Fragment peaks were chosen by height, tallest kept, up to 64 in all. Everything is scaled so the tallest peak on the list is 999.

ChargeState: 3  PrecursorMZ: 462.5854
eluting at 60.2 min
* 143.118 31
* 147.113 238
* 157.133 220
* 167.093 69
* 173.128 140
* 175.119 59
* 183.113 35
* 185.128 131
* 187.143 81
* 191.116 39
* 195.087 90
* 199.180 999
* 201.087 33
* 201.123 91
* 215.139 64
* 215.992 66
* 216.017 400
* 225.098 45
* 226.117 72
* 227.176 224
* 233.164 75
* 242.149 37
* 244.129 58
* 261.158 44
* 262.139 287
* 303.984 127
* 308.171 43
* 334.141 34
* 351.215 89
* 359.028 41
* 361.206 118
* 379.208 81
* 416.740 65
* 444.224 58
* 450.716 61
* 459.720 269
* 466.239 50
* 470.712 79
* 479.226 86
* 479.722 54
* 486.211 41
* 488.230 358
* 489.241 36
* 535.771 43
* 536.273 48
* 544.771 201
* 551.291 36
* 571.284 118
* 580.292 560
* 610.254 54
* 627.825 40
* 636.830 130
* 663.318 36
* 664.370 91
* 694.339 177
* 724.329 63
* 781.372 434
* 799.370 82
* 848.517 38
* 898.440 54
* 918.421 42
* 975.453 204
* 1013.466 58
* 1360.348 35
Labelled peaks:
147.11 y(1)
262.14 y(2)
361.21 y(3)
694.34 y(6)
781.37 y(7)
918.42 y(8)
459.72 y(8)^2
975.45 y(9)
488.23 y(9)^2
544.77 y(10)^2
580.29 y(11)^2
636.83 y(12)^2
227.18 b(2)
244.13 y(2)-H2O
450.72 y(8)-H2O^2
479.23 y(9)-H2O^2
479.72 y(9)-NH3^2
535.77 y(10)-H2O^2
571.28 y(11)-H2O^2
627.83 y(12)-H2O^2
199.18 a(2)
157.13 int(IA-CO)
167.09 int(GH-CO)
185.13 int(IA)
195.09 int(GH)
225.10 int(HS)
242.15 int(ALG)
308.17 int(LGH)
334.14 int(GFE)
379.21 int(ALGH)
536.27 y(10)-H2O^2 13C
Candidate peptides:
#1 IIALGHSGFEVDK, 0.99
PTMs: none
Chemical formula: C63H100N16O19
Theoretical neutral mass: 1384.7351 Da
Explained intensity: 70%
Cleavages seen: 10 of 12
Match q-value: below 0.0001
Observed mass: 1384.734 Da

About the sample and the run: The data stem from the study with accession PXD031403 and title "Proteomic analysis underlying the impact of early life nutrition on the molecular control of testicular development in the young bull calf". Sample: Bos taurus. Conditions of this sample: material: testes parenchyma. Digestion enzyme: trypsin. Setup: Q Exactive, HCD.